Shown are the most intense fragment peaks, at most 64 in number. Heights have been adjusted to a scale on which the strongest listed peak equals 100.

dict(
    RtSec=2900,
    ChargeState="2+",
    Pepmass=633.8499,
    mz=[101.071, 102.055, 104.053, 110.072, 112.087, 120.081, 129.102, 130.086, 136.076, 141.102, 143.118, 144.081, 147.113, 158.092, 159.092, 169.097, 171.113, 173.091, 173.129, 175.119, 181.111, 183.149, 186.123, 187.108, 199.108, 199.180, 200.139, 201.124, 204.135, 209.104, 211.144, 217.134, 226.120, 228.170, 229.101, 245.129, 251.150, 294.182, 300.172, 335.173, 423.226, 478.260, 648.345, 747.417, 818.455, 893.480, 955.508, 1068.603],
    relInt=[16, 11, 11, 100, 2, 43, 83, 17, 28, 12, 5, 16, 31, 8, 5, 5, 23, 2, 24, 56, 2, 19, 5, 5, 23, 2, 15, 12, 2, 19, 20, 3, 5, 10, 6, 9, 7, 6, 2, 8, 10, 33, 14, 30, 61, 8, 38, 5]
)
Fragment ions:
| m/z | ion |
|---|---|
| 175.119 | y1+ +R |
| 648.345 | y5+ |
| 747.417 | y6+ +V |
| 818.455 | y7+ +A |
| 955.508 | y8+ +H |
| 478.260 | y8++ |
| 1068.603 | y9+ +I |
| 199.108 | b2+ +TP |
| 158.092 | y1-NH3+ |
| 294.182 | b3-H2O+ |
| 171.113 | a2+ |
| 169.097 | int(VS-H2O) |
| 181.111 | int(HA-CO) |
| 183.149 | int(PI-CO) |
| 187.108 | int(VS) |
| 209.104 | int(HA) |
| 211.144 | int(PI) |
| 251.150 | int(IH) |
| 110.072 | imm(H) |
| 112.087 | imm(R-NH3) |
| 159.092 | imm(W) |
Best hit: TPIHAVSTWVR
Confidence: secure, 99%
Molecular formula: C58H91N17O15
Precursor error: -2.2 ppm
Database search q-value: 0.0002
Precursor neutral mass: 1265.685 Da

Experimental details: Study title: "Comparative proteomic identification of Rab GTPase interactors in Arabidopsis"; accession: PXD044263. Origin (species): Arabidopsis thaliana. Liquid-grown seedling roots treated with NAA; DTSSP crosslinking, microsome solubilisation in CHAPS, anti-GFP magnetic bead co-IP; short SDS-PAGE, in-gel trypsin digestion; C18 nanoLC 60 min gradient, Q Exactive HF, top-12 HCD. Proteins were cut into peptides with trypsin.